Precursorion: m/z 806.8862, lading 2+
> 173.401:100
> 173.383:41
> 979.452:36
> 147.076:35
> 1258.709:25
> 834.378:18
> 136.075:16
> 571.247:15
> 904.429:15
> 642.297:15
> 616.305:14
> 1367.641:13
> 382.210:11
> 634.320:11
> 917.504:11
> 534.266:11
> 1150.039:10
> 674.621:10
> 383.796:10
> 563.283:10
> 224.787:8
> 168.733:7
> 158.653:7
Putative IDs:
1. AGGYTIAPWATDYVQ [fairly high, 90%]
Formula: C75H105N17O23; Calculated monoisotopic mass: 1611.7569 Da; Precursor mass error: +0.6 ppm; Cleavages seen: 3 of 14; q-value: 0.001; Observed mass: 1611.758 Da; Specificity: one end was not made by the enzyme; Order taken from the database: A1-I6, P8-V14
Peak labels: 147.076 [y1] | 979.452 [y8] | 563.283 [b6] | 634.320 [b7] | 616.305 [b7-H2O] | 571.247 [internal PWATD] | 136.075 [Y immonium]

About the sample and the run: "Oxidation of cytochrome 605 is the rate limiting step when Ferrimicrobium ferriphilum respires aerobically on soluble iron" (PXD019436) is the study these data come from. The specimen is from Ferrimicrobium acidiphilum DSM 19497. Sample conditions: run type: fraction series; strain: DSM 19497; material: cells; fraction: basic reverse phase fraction 11. The enzyme used for digestion was trypsin. Instrument: Orbitrap Fusion, HCD.